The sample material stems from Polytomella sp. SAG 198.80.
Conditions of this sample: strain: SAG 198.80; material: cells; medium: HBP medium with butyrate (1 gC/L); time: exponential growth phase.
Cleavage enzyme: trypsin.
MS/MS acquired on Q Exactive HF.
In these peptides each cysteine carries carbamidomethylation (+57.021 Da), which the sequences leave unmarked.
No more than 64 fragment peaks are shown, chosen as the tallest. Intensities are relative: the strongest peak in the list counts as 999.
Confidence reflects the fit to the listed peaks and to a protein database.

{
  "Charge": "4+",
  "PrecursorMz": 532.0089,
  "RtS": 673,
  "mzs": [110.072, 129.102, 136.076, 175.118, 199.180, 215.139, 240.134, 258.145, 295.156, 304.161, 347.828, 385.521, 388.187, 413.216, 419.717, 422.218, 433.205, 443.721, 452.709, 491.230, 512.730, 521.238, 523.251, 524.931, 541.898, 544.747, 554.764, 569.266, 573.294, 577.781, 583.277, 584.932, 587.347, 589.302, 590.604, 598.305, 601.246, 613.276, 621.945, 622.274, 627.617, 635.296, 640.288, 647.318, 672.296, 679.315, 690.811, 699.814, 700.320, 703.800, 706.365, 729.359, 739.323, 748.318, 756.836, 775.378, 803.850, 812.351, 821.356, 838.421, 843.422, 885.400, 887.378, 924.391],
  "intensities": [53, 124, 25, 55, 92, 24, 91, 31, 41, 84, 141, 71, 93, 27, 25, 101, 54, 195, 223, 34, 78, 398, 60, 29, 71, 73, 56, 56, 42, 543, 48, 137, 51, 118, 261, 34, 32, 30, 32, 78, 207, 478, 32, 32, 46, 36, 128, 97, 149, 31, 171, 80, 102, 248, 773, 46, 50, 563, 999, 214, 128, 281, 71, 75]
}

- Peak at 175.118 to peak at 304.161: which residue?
  Taking the difference yields 129.043, in agreement with glutamate (E), residue mass 129.043.

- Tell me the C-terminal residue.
  It is arginine (R).

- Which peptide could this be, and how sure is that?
  LLEKENEDLHEADREER
Estimated probability: 0.99

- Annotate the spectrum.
  - H immonium, 110.07
- y1+, 175.12
- a2+, 199.18
- internal-EK-H2O, 240.13
- internal-EK, 258.15
- y4++, 295.16
- y2+, 304.16
- y8+++, 347.83
- y9+++, 385.52
- y6++, 388.19
- b7-H2O++, 419.72
- y3+, 433.21
- y7++, 452.71
- y8-NH3++, 512.73
- y8++, 521.24
- y9-NH3++, 569.27
- y9++, 577.78
- y4+, 589.30
- y14+++, 590.60
- y10++, 635.30
- y11-H2O++, 690.81
- y11++, 699.81
- y11++ iso1, 700.32
- y12-NH3++, 748.32
- y12++, 756.84
- y13-H2O++, 812.35
- y13++, 821.36
- b7-H2O+, 838.42
- y14++, 885.40
- y7-NH3+, 887.38

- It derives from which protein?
  Uncharacterized protein (PPAR00522_LOCUS17364, A0A7S0YKU7, Polytomella parva), residues 1006 to 1022.

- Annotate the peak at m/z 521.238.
  At m/z 521.238 the ion is y8++, which denotes the last 8 residues (HEADREER), charge 2+.